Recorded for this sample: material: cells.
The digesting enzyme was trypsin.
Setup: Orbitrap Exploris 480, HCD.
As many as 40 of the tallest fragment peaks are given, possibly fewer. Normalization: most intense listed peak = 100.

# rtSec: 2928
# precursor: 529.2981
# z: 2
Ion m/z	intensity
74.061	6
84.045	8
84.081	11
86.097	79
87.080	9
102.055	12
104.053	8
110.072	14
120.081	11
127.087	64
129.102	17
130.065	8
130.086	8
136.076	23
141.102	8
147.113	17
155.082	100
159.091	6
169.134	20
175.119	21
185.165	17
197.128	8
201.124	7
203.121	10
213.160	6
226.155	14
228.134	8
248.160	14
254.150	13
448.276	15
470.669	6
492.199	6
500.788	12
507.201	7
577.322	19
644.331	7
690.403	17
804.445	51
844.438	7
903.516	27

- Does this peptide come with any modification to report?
  No, none.

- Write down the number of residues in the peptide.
  It contains 10 residues.

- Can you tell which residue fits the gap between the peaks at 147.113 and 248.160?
  The observed gap, 101.047, agrees with the residue mass of threonine (T), 101.048.

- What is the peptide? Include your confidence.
  GPVNLESLTK
Conf.: 99%

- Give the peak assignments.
  147.113: y1
248.160: y2
448.276: y4
577.322: y5
690.403: y6
804.445: y7
903.516: y8
500.788: y9++
155.082: b2
254.150: b3
129.102: y1-H2O
130.086: y1-NH3
127.087: a2
226.155: a3
169.134: internal-PV-CO
197.128: internal-PV
201.124: internal-SL
228.134: internal-NL
74.061: Imm-T
84.045: Imm-E-H2O
84.081: Imm-K-NH3
86.097: Imm-L/I
102.055: Imm-E

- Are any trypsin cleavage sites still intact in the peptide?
  None were missed.

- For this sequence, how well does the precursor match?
  +0.1 ppm, based on a calculated m/z of 529.2980.

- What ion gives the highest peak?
  The peak at m/z 155.082 is the ion b2, which here means the first 2 residues (GP), charge 1+.